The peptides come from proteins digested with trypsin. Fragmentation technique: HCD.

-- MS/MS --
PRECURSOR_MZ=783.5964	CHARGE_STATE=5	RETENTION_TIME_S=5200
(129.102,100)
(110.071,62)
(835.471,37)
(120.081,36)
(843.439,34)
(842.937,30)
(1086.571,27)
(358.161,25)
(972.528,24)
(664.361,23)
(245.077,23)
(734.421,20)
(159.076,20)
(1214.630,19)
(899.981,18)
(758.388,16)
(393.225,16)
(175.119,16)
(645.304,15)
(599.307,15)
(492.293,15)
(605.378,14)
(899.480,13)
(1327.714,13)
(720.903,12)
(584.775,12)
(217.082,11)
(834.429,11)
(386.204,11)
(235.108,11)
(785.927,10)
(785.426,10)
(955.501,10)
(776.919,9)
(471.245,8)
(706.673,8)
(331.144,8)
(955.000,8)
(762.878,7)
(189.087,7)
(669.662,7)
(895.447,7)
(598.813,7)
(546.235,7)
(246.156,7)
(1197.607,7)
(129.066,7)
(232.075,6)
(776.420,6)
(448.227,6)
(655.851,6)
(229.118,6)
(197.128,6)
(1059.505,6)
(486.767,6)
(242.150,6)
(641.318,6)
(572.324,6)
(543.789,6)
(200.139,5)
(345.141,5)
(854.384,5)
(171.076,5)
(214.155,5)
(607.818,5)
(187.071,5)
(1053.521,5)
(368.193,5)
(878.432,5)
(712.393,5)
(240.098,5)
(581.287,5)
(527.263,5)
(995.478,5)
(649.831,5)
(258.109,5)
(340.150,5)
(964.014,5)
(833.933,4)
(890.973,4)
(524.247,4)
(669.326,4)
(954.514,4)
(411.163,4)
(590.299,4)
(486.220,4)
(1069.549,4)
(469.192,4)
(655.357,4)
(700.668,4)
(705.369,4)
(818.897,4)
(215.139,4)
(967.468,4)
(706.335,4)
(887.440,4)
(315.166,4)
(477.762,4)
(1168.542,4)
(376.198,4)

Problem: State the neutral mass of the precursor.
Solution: 3912.946 Da. Working: subtract the proton mass 1.00728 from the m/z, then multiply by 5.

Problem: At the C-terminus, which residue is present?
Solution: Residue: arginine (R).

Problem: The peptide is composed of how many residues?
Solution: It contains 34 residues.

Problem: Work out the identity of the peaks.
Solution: 175.119 y1 +R, 246.156 y2 +A, 393.225 y3 +F, 492.293 y4 +V, 605.378 y5 +I, 734.421 y6 +E, 835.471 y7 +T, 972.528 y8 +H, 486.767 y8^2, 1086.571 y9 +N, 543.789 y9^2, 1214.630 y10 +Q, 607.818 y10^2, 1327.714 y11 +L, 664.361 y11^2, 720.903 y12^2 +I, 785.426 y13^2 +E, 842.937 y14^2 +D, 899.480 y15^2 +I, 187.071 b2 +DA, 315.166 b3 +K, 386.204 b4 +A, 546.235 b5 +C(cam), 645.304 b6 +V, 758.388 b7 +I, 895.447 b8 +H, 448.227 b8^2, 1053.521 b10 +GT, 527.263 b10^2, 1168.542 b11 +D, 584.775 b11^2, 641.318 b12^2 +L, 705.369 b13^2 +K, 762.878 b14^2 +D, 706.335 b19^3, 376.198 y3-NH3, 954.514 y8-H2O, 955.501 y8-NH3, 477.762 y8-H2O^2, 1069.549 y9-NH3, 1197.607 y10-NH3, 598.813 y10-H2O^2, 599.307 y10-NH3^2, 655.357 y11-H2O^2, 655.851 y11-NH3^2, 712.393 y12-NH3^2, 776.420 y13-H2O^2, 833.933 y14-H2O^2, 834.429 y14-NH3^2, 890.973 y15-NH3^2, 955.000 y16-NH3^2, 368.193 b4-H2O, 159.076 a2, 171.076 int. TS-H2O, 189.087 int. TS, 200.139 int. AK, 214.155 int. QI-CO, 217.082 int. TD, 229.118 int. DL, 232.075 int. AC(cam), 240.098 int. EQ-H2O, 242.150 int. QI, 245.077 int. DE, 258.109 int. EQ, 331.144 int. AC(cam)V, 340.150 int. IDE-H2O, 345.141 int. SEQ, 358.161 int. IDE, 411.163 int. HGTD, 471.245 int. IDEI, 486.220 int. EQID, 110.071 imm(H), 120.081 imm(F), 706.673 b19^3 13C, 776.919 y13-H2O^2 13C, 785.927 y13^2 13C, 843.439 y14^2 13C, 899.981 y15^2 13C

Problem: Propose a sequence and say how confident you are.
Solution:
1. DAKAC(cam)VIHGTDLKDFTSEQIDEILQNHTEIVFAR - very strong, 99%

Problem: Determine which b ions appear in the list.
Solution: b2, b3, b4, b5, b6, b7, b8, b10, b11, b12, b13, b14 and b19.